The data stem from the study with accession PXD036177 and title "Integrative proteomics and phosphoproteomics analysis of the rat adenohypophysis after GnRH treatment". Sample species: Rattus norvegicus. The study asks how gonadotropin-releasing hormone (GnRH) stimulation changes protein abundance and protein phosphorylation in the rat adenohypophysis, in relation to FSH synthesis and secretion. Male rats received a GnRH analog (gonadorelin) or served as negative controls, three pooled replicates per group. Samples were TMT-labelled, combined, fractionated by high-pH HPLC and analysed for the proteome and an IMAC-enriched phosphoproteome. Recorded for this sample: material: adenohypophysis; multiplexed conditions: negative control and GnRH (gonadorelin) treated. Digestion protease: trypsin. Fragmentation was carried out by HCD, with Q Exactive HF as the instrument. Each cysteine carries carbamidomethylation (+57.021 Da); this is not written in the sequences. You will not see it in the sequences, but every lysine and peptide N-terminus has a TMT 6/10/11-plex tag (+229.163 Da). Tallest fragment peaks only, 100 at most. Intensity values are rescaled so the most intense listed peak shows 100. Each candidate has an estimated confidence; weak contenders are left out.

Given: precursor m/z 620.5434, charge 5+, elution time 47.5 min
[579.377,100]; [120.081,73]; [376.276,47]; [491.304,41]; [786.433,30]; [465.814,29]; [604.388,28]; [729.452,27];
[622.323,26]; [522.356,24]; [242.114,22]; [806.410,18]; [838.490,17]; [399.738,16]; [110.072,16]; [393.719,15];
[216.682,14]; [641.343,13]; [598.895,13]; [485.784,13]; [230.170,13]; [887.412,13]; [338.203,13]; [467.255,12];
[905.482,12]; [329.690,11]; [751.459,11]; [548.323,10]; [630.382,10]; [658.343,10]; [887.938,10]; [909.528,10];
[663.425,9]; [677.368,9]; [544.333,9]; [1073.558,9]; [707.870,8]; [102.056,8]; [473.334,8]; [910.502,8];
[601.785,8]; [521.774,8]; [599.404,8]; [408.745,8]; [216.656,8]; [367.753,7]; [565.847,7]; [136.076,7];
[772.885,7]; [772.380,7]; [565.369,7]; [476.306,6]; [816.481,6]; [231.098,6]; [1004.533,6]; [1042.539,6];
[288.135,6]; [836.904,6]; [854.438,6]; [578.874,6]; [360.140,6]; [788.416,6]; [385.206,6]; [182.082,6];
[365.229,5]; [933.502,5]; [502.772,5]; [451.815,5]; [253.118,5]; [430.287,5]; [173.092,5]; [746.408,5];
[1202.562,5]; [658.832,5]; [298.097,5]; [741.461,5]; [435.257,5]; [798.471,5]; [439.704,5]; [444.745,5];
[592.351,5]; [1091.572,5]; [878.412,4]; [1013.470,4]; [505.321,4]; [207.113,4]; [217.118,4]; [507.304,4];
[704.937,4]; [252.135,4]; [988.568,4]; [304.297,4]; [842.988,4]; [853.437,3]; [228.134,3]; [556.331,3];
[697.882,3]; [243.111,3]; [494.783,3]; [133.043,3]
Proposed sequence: KFPVLNPATEEVICHVEEGDK, weak, 50% / KFPVINPATEEVICHVEEGDK, weak, 50%
The I/L forms fit the peaks equally well.
Measured neutral mass: 3097.681 Da
Annotation, taking the likeliest candidate: 102.056 E immonium, 110.072 H immonium, 120.081 F immonium, 133.043 C(cam) immonium, 173.092 int AT, 228.134 int LN, 230.170 cleaved tag, 231.098 int TE, 298.097 int CH, 360.140 int TEE, 367.753 b2(2+), 376.276 y1, 465.814 b4(2+), 491.304 y2, 521.774 y7(2+), 522.356 b5(2+), 548.323 y3, 579.377 b6(2+), 601.785 y8(2+), 663.425 b8(2+), 677.368 y4, 704.937 b9-H2O(2+), 707.870 y10(2+), 772.380 y11(2+), 772.885 y11(2+) isotope, 806.410 y5, 836.904 y12(2+), 842.988 b11(2+), 905.482 y6, 1042.539 y7, 1202.562 y8